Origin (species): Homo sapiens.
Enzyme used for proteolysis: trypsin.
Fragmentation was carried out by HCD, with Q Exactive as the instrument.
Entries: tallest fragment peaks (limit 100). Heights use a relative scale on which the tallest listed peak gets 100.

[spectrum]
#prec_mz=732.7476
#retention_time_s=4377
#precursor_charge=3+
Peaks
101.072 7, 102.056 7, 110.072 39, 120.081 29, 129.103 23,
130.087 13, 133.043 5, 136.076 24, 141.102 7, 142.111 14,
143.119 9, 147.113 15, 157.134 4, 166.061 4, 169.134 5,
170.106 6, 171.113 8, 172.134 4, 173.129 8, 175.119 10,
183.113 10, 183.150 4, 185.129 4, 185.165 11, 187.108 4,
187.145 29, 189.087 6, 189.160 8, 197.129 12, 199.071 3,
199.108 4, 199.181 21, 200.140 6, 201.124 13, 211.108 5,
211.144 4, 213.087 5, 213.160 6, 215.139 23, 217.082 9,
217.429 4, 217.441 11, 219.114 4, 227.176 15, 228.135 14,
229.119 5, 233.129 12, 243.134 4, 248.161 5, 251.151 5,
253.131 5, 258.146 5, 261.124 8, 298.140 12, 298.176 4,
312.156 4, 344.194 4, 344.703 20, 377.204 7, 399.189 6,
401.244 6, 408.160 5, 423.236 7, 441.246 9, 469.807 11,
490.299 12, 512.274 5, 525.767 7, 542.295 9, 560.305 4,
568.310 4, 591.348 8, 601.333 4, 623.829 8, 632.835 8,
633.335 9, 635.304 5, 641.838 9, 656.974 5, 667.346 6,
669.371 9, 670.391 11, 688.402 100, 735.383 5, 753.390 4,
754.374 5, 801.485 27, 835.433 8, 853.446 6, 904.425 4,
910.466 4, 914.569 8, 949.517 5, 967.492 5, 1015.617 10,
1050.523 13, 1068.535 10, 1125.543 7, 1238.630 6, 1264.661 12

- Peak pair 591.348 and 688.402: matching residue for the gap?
  The observed gap, 97.054, agrees with the residue mass of proline (P), 97.053.

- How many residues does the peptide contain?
  A total of 20 residues.

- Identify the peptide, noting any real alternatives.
  DTVTIHSVGGTITILPTK(gg)TK
Reliability: 99%

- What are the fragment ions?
  110.07 H immonium, 129.10 y1-18, 130.09 y1-17, 147.11 y1, 171.11 int. PT-28, 173.13 int. TV-28, 183.11 int. TV-18, 183.15 int. LP-28, 187.11 int. SV, 187.15 int. TI-28, 189.09 a2, 197.13 int. TI-18, 199.07 b2-18, 199.11 int. PT, 199.18 int. IL-28, 201.12 int. TV, 211.14 int. LP, 215.14 int. TI, 217.08 b2, 227.18 int. IL, 248.16 y2, 251.15 int. IH, 298.14 b3-18, 344.19 int. TK(gg), 344.70 y5^2+, 399.19 b4-18, 401.24 y6^2+, 423.24 int. PTK(gg)-18, 441.25 int. PTK(gg), 490.30 y3, 512.27 b5-18, 525.77 b11-18^2+, 542.30 int. PTK(gg)T, 591.35 y4, 632.84 b13-18^2+, 633.34 b13-18^2+ 13C, 641.84 b13^2+, 667.35 b6, 670.39 y5-18, 688.40 y5, 754.37 b7, 801.49 y6, 835.43 b8-18, 853.45 b8, 910.47 b9, 914.57 y7, 967.49 b10, 1015.62 y8, 1050.52 b11-18, 1068.54 b11, 1264.66 b13-18